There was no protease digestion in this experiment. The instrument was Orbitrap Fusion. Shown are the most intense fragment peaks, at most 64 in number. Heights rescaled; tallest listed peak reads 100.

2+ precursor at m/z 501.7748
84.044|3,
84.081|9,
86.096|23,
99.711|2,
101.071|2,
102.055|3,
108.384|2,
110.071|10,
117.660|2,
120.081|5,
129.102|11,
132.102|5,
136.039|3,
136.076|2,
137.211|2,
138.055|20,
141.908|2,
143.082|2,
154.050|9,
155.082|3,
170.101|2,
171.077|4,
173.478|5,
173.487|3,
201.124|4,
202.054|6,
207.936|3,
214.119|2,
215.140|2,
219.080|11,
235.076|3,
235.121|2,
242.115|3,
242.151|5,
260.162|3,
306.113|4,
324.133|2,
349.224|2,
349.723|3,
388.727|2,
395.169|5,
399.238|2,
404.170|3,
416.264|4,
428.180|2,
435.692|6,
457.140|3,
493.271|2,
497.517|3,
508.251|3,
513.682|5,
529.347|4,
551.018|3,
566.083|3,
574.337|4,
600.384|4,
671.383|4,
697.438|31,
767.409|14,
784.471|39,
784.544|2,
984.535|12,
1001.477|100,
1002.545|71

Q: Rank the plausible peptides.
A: AM(+15.99)SPALQRL
Reliability: 0.98

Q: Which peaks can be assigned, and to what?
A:
84.044  Q-NH3 immonium
86.096  L/I immonium
101.071  Q immonium
132.102  y1
155.082  b2-CH4SO
219.080  b2
242.115  b3-CH4SO
306.113  b3
349.224  y6^2
399.238  y3-NH3
416.264  y3
529.347  y4
600.384  y5
697.438  y6
784.471  y7
1002.545  precursor